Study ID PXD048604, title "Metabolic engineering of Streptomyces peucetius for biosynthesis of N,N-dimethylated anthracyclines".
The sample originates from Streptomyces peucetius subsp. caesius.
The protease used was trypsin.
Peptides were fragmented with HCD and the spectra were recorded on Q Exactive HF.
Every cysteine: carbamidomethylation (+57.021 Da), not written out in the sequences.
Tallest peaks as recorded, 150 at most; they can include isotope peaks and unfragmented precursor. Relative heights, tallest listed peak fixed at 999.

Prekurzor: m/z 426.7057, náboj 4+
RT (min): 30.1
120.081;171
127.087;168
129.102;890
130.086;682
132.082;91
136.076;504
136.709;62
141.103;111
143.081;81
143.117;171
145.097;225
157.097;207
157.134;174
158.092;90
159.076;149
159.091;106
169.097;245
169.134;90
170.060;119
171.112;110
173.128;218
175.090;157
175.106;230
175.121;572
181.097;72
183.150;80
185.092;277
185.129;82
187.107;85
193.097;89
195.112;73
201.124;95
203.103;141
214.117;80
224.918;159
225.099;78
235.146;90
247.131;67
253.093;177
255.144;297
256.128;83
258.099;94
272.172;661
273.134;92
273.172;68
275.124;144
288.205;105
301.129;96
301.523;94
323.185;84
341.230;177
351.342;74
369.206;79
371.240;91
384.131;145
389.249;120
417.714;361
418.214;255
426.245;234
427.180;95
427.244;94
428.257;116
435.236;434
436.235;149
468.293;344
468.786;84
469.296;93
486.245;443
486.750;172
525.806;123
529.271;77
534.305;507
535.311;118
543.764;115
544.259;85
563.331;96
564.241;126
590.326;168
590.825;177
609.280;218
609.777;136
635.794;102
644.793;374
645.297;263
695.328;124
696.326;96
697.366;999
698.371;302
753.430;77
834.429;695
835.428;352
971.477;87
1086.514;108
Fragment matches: y1 (175.121), y2 (272.172), y3 (435.236), y4 (534.305), y5 (697.366), y6 (834.429), y6++ (417.714), y7 (971.477), y7++ (486.245), y8 (1086.514), y8++ (543.764), y9++ (609.280), y10++ (644.793), y11++ (695.328), b3 (214.117), y1-NH3 (158.092), y2-NH3 (255.144), y10-H2O++ (635.794), internal-GV-CO (129.102), internal-GV (157.097), internal-VT-CO (173.128), internal-TT-H2O (185.092), internal-VT (201.124), internal-TT (203.103), internal-DH-CO (225.099), internal-HH-CO (247.131), internal-DH (253.093), internal-HY-CO (273.134), internal-HH (275.124), internal-HY (301.129), immonium Y (136.076), y6++ isotope (418.214), y7++ isotope (486.750), y4 isotope (535.311), y9++ isotope (609.777), y10++ isotope (645.297), y5 isotope (698.371), y6 isotope (835.428)
Potential peptides: {"GGVTTAMDHHYVYPR": 0.99}
Intensity explained: 60%; Bonds covered: 12 of 14; Organism: Streptomyces peucetius; Observed mass: 1702.794 Da